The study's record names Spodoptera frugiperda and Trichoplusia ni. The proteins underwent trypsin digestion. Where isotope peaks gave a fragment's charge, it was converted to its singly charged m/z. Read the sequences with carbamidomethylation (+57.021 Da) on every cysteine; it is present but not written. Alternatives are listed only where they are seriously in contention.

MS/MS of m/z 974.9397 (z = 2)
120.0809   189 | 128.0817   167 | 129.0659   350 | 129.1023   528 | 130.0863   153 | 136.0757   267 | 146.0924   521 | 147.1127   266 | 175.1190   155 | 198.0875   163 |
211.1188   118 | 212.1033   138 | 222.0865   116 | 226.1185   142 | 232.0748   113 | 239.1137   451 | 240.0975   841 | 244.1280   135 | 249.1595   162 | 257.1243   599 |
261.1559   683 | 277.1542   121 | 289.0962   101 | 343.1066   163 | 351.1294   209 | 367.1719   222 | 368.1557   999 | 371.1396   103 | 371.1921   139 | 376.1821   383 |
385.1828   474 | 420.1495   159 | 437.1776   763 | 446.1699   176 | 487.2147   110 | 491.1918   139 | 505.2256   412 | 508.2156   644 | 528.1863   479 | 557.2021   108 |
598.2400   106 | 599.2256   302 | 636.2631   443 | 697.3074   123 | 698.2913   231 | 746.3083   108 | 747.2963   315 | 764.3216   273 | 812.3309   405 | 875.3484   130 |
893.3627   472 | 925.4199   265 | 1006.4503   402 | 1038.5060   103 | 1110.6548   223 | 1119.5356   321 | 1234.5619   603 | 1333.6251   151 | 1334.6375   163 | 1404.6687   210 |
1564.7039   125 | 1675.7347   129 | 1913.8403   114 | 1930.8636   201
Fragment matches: 147.1127 (y_1); 261.1559 (y_2); 376.1821 (y_3); 505.2256 (y_4); 636.2631 (y_5); 764.3216 (y_6); 893.3627 (y_7); 1006.4503 (y_8); 1119.5356 (y_9); 1234.5619 (y_10); 1333.6251 (y_11); 1404.6687 (y_12); 1564.7039 (y_13); 257.1243 (b_2); 385.1828 (b_3); 129.1023 (y_1-H2O); 130.0863 (y_1-NH3); 244.1280 (y_2-NH3); 487.2147 (y_4-H2O); 746.3083 (y_6-H2O); 747.2963 (y_6-NH3); 875.3484 (y_7-H2O); 1675.7347 (y_14-NH3); 239.1137 (b_2-H2O); 240.0975 (b_2-NH3); 367.1719 (b_3-H2O); 368.1557 (b_3-NH3); 528.1863 (b_4-NH3); 598.2400 (b_5-H2O); 599.2256 (b_5-NH3); 697.3074 (b_6-H2O); 698.2913 (b_6-NH3); 812.3309 (b_7-H2O); 925.4199 (b_8-H2O); 1038.5060 (b_9-H2O); 232.0748 (internal CA); 289.0962 (internal QC); 371.1921 (internal LEQ); 446.1699 (internal CAVD); 1334.6375 (y_11 M+1)
Peptide matches: {"QQQCAVDLLEQMEDNK": "almost certain, 99%"}
Modifications: only the fixed ones
Elemental formula: C78H129N23O31S2
Monoisotopic mass: 1947.8666 Da
Error: -0.9 ppm
Explained intensity: 70%
Bonds covered: 14 of 15
Measured neutral mass: 1947.865 Da